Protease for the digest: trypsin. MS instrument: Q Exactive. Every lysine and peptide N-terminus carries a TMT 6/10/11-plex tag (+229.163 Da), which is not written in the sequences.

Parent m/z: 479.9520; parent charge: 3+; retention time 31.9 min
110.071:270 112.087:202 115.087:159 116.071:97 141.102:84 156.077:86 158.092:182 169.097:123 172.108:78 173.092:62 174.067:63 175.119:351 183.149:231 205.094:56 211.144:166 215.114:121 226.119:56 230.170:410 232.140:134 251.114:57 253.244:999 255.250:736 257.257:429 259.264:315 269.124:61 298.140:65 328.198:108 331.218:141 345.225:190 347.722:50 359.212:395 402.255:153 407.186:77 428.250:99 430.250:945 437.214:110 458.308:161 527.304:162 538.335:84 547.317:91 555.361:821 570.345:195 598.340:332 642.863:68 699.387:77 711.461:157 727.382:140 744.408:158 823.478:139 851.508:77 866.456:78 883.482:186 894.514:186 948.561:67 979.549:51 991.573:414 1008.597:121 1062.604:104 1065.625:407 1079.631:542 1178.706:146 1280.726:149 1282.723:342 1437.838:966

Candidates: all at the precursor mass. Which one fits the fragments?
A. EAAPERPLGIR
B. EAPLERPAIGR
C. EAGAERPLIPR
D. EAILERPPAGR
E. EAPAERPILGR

EAPAERPILGR, listed as E.

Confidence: almost certain, 99%
Annotated peaks:
ion	m/z
p	1437.84
b2	430.25
y5	555.36
y10	1079.63
y9-17	991.57
intact tag	230.17
b1	359.21
y1	175.12
b4	598.34
int(PI-28)	183.15
immonium R-17	112.09
a4	570.35
y3	345.23
y8-17	894.51
b6	883.48
y1-17	158.09
int(PI)	211.14
b3	527.30
y4	458.31
y6	711.46
a2	402.26
a1	331.22
b5	727.38
y7-17	823.48
y2	232.14
int(AP)	169.10
y2-17	215.11
y9	1008.60
y3-17	328.20
y10-17	1062.60
b8(2+)	547.32
y5-17	538.34
int(AP-28)	141.10
b6-17	866.46
a5	699.39
int(PAE)	298.14
y6-17(2+)	347.72